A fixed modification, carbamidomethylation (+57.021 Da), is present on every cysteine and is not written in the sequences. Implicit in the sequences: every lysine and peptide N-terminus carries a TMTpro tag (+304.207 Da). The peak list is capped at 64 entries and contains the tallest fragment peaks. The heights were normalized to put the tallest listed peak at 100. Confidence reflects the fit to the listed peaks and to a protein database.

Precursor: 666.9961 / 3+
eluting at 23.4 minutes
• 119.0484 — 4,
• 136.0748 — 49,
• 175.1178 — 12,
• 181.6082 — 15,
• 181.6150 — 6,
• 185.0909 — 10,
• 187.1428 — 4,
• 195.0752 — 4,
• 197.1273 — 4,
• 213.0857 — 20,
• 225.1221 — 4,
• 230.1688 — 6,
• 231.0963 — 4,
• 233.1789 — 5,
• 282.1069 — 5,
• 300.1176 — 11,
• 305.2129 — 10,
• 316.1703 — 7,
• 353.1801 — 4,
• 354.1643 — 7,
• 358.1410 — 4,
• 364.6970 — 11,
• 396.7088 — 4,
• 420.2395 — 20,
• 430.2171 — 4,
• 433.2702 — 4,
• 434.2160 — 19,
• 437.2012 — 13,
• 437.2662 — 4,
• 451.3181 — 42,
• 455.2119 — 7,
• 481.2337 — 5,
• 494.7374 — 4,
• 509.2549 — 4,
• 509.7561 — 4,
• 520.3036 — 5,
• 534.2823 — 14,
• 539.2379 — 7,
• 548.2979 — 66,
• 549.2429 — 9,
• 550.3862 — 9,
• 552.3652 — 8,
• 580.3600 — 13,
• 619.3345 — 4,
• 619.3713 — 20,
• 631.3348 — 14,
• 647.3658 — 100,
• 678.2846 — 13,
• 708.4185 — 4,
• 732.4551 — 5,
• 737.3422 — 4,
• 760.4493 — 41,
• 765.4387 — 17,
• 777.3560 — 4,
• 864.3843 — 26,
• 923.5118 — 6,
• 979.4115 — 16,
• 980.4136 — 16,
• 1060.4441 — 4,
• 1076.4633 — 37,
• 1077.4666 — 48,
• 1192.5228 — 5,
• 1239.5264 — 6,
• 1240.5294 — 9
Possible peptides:
1. DQVIYPDSVEDMQR, 99%
Modifications: only the fixed ones; Elemental formula: C79[13C]7H136N20[15N]2O30S; Monoisotopic mass: 1997.9689 Da; Precursor error: -1.2 ppm; Share of listed intensity explained: 66%; Bond coverage: 12 of 13; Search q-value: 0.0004; Source protein: ATP-binding cassette sub-family D member 1 (ABCD1, P33897); Residues: 555-568; Organism: Homo sapiens; Neutral mass: 1997.966 Da; Stretches of unproven order: M12-Q13
Assignments: y1 = 175.1178; y3 = 434.2160; y4 = 549.2429; y5 = 678.2846; y6 = 777.3560; y7 = 864.3843; y8 = 979.4115; y9 = 1076.4633; y10 = 1239.5264; b1 = 420.2395; b2 = 548.2979; b3 = 647.3658; b4 = 760.4493; b5 = 923.5118; a2 = 520.3036; a3 = 619.3713; a4 = 732.4551; PD-CO internal = 185.0909; PD internal = 213.0857; PDS-H2O internal = 282.1069; PDS internal = 300.1176; imm Y = 136.0748; cleaved tag = 305.2129; y8 iso1 = 980.4136; y9 iso1 = 1077.4666

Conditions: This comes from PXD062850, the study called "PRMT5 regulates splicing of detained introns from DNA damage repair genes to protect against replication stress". Sample origin: Homo sapiens. Protein cleavage by trypsin. For these measurements the instrument was Orbitrap Eclipse and fragmentation was done by HCD.